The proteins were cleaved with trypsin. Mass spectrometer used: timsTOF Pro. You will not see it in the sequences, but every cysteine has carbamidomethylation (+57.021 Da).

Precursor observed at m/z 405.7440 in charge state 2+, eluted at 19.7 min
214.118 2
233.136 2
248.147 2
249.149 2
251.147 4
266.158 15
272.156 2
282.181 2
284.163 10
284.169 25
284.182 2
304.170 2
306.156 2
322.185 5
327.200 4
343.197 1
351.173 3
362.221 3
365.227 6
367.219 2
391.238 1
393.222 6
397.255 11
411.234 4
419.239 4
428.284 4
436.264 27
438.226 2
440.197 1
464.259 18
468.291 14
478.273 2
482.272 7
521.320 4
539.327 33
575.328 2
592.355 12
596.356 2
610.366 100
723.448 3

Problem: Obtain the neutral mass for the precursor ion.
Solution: The calculation (m/z − 1.00728) × 2 returns 809.473 Da.

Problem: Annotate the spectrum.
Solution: 284.169 y2, 397.255 y3, 468.291 y4, 539.327 y5, 610.366 y6, 723.448 y7, 272.156 b3, 343.197 b4, 266.158 y2-H2O, 214.118 internal-AAA, 251.147 internal-LH, 322.185 internal-ALH, 327.200 internal-LAAA, 393.222 internal-AALH

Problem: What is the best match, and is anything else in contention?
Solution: SLAAALHK
Match confidence: confident, 99%

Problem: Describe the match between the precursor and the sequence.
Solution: The error is -3.1 ppm relative to the theoretical m/z of 405.7452.

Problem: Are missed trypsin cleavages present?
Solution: No.

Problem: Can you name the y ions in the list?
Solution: y2, y3, y4, y5, y6 and y7.

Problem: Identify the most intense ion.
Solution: Assignment for m/z 610.366: y6, i.e. the last 6 residues (AAALHK), charge 1+.